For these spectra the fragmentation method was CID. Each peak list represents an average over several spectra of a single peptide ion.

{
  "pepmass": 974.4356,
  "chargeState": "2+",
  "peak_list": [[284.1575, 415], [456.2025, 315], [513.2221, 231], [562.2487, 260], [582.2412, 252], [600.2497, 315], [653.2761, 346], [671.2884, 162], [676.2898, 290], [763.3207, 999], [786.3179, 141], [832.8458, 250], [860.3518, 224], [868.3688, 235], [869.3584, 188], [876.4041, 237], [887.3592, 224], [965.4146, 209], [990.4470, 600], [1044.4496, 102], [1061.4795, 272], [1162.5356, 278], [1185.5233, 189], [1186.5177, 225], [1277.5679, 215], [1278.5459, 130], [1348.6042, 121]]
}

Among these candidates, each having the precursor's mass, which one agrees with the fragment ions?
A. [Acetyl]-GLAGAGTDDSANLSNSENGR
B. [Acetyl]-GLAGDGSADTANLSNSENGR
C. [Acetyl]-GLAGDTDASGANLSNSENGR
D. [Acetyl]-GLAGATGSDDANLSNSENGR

[Acetyl]-GLAGDGSADTANLSNSENGR (B).

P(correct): 99%
Peak assignments: b3 at 284.1575, b5 at 456.2025, b6 at 513.2221, y5 at 562.2487, b7-18 at 582.2412, b7 at 600.2497, b8-18 at 653.2761, b8 at 671.2884, y6 at 676.2898, y7 at 763.3207, b9 at 786.3179, y17^2 at 832.8458, y18^2 at 868.3688, b10-18 at 869.3584, y8 at 876.4041, b10 at 887.3592, p-18^2 at 965.4146, y9 at 990.4470, y10-17 at 1044.4496, y10 at 1061.4795, y11 at 1162.5356, b13 at 1185.5233, b13 13C at 1186.5177, y12 at 1277.5679, y13 at 1348.6042